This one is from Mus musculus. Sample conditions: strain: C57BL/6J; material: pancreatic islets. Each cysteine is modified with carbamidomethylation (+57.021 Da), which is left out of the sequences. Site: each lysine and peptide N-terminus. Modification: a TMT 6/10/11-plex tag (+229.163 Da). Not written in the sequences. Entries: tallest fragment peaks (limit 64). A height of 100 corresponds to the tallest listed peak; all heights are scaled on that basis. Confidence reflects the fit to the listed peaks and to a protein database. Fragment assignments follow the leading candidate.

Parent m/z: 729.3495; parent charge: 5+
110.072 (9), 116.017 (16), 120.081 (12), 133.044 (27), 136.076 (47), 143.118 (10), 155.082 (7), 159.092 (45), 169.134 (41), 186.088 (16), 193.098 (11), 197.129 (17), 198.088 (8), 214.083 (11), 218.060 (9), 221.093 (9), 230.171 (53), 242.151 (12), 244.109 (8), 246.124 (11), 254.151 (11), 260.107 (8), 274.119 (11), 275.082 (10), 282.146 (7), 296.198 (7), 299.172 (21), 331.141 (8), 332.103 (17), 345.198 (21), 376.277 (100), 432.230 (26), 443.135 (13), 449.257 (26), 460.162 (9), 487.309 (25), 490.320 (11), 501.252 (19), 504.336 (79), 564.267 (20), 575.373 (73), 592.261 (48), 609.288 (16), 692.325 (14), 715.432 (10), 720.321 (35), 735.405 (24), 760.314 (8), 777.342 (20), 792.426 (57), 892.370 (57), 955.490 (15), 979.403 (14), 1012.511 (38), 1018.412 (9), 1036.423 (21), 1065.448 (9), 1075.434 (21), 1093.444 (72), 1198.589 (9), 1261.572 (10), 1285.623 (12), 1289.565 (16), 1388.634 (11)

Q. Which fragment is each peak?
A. y1 at 376.277 | y2 at 504.336 | y3 at 575.373 | b9 at 1093.444 | b6 at 892.370 | y5 at 792.426 | whole tag at 230.171 | b3 at 592.261 | immonium Y at 136.076 | immonium W at 159.092 | int(PV-CO) at 169.134 | y7 at 1012.511 | b4 at 720.321 | immonium C(cam) at 133.044 | b2 at 432.230 | y2-NH3 at 487.309 | y4 at 735.405 | b8 at 1036.423 | b1 at 345.198 | b9-H2O at 1075.434 | int(GQL) at 299.172 | a3 at 564.267 | b5 at 777.342 | int(CNG) at 332.103 | int(PV) at 197.129 | b11 at 1289.565 | int(QG) at 186.088 | y6 at 955.490 | b7 at 979.403 | a4 at 692.325 | int(QL) at 242.151 | y9 at 1285.623 | int(GPV) at 254.151 | int(SW) at 274.119 | int(GY-CO) at 193.098 | int(SW-CO) at 246.124 | b12 at 1388.634 | a11 at 1261.572 | int(CN) at 275.082 | int(GC) at 218.060 | int(CNGQ) at 460.162 | a9 at 1065.448 | b8-H2O at 1018.412 | y8 at 1198.589 | int(GY) at 221.093 | b5-NH3 at 760.314 | int(SWG) at 331.141 | int(WG) at 244.109 | int(VC) at 260.107 | int(GP) at 155.082 | int(PVV) at 296.198

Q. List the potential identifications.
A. DSCQGDSGGPVVCNGQLQGIVSWGYGCAQK (0.99)

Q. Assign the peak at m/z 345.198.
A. The ion at m/z 345.198 is b1, corresponding to the first residue (D), charge 1+.

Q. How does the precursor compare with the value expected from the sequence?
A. Calculated m/z: 729.3486; error: +1.2 ppm.

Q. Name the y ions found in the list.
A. y1, y2, y3, y4, y5, y6, y7, y8 and y9.

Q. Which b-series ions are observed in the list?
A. b1, b2, b3, b4, b5, b6, b7, b8, b9, b11 and b12.